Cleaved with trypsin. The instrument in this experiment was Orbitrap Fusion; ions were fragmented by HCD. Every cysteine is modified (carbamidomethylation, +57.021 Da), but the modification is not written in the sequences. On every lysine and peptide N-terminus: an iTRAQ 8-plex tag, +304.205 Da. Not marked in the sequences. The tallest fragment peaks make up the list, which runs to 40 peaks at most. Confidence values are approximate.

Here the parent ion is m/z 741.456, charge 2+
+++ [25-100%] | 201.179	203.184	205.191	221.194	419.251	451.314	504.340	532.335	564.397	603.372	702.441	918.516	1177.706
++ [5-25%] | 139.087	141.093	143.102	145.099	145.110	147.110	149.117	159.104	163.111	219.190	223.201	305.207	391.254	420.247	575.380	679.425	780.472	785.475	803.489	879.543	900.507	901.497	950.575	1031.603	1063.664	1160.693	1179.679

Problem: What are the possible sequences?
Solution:
- NLAVTDIK - very high

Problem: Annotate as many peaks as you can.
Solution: 391.254 a1 | 419.251 b1 | 451.314 y1 | 504.340 a2 | 532.335 b2 | 564.397 y2 | 575.380 a3 | 603.372 b3 | 679.425 y3 | 702.441 b4 | 780.472 y4 | 785.475 b5-H2O | 803.489 b5 | 879.543 y5 | 900.507 b6-H2O | 901.497 b6-NH3 | 918.516 b6 | 950.575 y6 | 1031.603 b7 | 1063.664 y7

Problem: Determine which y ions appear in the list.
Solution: y1, y2, y3, y4, y5, y6 and y7.

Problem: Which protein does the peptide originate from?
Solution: Titin (A0A480SN35), residues 10278 to 10285 (not unique: other genes encoding it, 19).